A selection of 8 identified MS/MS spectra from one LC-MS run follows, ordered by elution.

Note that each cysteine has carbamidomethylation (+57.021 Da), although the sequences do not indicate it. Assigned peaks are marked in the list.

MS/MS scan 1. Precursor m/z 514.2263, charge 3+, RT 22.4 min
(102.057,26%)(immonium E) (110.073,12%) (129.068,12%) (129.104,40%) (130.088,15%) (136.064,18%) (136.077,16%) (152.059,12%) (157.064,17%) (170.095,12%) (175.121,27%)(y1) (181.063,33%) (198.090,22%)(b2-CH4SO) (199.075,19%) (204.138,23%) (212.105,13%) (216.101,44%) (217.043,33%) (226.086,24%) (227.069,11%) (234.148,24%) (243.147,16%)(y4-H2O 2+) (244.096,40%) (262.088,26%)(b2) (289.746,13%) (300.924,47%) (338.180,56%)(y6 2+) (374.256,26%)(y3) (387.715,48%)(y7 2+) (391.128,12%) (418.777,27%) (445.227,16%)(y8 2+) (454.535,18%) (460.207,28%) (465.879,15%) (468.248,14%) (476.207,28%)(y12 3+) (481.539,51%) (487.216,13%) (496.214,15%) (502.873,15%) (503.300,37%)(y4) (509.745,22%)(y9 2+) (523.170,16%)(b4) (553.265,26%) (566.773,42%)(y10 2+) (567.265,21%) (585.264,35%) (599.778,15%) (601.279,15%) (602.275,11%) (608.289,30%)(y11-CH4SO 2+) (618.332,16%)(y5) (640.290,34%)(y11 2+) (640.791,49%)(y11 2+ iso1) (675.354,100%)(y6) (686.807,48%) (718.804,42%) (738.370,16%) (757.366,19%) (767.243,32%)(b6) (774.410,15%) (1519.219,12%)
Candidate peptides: {"NM(+15.99)M(+15.99)NEDVGDEAKR": "99%"}

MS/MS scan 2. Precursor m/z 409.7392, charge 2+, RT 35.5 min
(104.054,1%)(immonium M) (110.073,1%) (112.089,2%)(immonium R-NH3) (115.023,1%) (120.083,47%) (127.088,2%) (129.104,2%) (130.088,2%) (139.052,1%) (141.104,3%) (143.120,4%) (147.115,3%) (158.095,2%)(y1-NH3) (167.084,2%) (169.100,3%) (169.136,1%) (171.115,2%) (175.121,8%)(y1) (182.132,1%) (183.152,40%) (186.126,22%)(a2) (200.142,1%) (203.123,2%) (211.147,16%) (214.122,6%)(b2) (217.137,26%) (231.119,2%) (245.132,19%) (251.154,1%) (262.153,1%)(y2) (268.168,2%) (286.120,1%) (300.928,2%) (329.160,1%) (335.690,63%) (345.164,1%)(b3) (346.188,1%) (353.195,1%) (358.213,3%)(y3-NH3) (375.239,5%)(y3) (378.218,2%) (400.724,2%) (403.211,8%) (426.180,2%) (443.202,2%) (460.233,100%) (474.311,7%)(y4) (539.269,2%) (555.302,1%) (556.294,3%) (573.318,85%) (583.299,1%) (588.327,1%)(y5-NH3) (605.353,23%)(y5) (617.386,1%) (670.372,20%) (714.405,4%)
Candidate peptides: {"NVMVISR": "90%"}
Likely also present: FPLGGNGR/2 at m/z 409.23, with b2 245.132, y3 346.188, y4 403.211, y5 460.233, y6 573.318, y7 670.372

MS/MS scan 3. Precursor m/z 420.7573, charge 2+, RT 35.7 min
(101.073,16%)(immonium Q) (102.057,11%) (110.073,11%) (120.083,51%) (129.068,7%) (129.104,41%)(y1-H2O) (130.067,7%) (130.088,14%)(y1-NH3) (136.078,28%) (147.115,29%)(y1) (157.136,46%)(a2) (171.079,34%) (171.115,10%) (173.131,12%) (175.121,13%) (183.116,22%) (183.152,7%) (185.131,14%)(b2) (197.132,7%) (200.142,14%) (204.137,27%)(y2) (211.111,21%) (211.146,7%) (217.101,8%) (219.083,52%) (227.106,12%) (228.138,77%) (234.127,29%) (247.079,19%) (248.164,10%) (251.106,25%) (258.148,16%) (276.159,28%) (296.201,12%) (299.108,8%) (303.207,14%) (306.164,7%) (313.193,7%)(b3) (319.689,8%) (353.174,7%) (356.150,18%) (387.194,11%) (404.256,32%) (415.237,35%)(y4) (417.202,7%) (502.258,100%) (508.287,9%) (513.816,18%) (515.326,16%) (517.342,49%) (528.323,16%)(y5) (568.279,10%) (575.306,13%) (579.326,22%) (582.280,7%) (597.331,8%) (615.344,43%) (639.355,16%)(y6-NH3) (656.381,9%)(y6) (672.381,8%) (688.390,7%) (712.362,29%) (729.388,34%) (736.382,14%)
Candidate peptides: {"ALQLPNGK": "99%"}

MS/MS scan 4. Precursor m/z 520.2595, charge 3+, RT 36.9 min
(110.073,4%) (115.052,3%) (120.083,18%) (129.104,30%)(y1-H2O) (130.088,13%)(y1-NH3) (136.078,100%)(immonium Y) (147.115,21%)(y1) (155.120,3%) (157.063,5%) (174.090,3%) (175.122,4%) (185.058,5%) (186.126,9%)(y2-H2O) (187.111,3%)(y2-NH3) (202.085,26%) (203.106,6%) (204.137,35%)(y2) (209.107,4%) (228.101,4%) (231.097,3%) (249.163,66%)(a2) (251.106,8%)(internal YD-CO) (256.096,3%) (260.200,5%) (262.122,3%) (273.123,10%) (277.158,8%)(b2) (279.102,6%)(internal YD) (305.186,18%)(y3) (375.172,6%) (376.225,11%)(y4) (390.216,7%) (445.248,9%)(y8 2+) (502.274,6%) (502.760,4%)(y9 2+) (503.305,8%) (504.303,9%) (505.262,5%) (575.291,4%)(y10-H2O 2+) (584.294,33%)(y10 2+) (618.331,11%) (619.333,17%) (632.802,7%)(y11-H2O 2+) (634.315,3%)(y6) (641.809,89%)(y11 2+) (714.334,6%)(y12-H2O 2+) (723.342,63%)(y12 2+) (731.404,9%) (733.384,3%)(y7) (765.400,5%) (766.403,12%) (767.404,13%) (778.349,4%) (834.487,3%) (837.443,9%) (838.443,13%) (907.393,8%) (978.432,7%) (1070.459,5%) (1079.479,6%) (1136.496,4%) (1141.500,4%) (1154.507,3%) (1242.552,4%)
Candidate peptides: {"LYDYDRVEEATGK": "99%"}

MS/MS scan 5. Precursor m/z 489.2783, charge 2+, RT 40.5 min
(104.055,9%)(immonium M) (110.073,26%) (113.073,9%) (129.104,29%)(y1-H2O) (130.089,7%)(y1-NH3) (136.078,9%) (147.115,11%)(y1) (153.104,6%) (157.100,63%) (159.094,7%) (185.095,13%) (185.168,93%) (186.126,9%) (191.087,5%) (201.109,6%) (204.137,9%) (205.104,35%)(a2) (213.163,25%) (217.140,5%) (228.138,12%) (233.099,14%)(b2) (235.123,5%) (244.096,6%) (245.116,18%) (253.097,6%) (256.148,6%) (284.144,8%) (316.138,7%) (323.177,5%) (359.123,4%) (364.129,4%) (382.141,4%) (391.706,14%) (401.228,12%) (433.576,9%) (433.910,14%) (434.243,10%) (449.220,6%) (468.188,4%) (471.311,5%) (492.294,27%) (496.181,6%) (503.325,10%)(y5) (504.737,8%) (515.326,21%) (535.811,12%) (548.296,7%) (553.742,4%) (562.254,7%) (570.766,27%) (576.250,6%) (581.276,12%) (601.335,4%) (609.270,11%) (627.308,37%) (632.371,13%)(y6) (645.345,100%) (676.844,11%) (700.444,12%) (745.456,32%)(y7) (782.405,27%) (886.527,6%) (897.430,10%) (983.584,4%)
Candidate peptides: {"TMIESGLVK": "90%"}

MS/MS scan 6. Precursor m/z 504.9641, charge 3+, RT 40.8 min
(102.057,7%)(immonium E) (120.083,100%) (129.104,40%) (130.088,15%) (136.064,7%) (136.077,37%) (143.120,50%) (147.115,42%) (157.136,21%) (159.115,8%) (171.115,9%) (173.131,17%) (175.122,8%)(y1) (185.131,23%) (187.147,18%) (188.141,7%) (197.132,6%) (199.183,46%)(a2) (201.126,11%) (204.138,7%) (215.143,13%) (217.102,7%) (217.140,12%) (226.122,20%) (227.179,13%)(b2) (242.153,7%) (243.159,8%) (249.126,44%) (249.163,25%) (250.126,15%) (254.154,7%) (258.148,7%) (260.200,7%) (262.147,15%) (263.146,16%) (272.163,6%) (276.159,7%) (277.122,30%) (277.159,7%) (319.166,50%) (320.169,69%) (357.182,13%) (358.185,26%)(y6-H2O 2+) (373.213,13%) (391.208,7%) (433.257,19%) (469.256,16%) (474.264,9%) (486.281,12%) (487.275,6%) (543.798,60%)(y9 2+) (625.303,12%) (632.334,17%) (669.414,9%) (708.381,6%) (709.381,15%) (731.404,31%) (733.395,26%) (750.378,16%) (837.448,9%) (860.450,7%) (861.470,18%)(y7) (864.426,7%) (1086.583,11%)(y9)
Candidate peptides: {"IITVPQKGELQMR": "90%"}

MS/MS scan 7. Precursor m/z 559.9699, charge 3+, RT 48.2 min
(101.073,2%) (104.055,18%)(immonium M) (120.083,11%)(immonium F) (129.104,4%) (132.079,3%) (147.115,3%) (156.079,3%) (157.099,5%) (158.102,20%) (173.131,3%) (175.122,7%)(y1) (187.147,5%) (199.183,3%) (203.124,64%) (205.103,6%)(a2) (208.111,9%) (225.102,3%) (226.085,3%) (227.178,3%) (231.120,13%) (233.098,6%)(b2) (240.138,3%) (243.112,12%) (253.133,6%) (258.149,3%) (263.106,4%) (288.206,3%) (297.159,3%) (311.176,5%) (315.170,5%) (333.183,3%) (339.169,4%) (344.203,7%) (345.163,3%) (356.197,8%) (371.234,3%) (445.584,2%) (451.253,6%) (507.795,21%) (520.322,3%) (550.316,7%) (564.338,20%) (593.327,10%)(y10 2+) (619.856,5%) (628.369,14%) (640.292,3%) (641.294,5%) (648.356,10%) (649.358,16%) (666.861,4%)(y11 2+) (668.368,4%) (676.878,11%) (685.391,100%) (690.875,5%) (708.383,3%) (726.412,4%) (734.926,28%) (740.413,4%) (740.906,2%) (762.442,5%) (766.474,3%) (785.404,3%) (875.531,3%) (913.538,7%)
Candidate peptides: {"TMIFPEM(+15.99)APLKVER": "90%"}

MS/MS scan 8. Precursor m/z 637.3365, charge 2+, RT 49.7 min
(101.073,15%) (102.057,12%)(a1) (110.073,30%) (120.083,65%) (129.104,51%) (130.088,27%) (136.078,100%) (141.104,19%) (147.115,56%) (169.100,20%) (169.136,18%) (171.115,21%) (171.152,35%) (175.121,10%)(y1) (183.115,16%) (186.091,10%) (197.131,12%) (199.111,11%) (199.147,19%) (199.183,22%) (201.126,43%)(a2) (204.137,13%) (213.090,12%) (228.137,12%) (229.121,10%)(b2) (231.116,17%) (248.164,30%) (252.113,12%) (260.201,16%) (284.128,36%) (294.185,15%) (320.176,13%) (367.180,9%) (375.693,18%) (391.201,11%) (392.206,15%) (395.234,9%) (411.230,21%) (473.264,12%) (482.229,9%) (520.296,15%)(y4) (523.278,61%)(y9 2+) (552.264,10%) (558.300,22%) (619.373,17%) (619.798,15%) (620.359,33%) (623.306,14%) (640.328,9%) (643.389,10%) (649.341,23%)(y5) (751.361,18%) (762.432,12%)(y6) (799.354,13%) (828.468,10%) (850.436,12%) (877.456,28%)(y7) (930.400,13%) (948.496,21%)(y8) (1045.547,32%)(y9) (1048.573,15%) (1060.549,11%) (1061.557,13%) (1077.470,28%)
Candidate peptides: {"EVPADLEIMTR": "99%"}

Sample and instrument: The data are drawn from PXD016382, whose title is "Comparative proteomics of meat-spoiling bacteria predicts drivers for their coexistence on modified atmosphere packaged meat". Experimental condition: material: bacterial cells; medium: meat simulation medium; time: exponential growth phase. The protease used was trypsin. Fragment spectra were generated by HCD and measured on Q Exactive HF-X.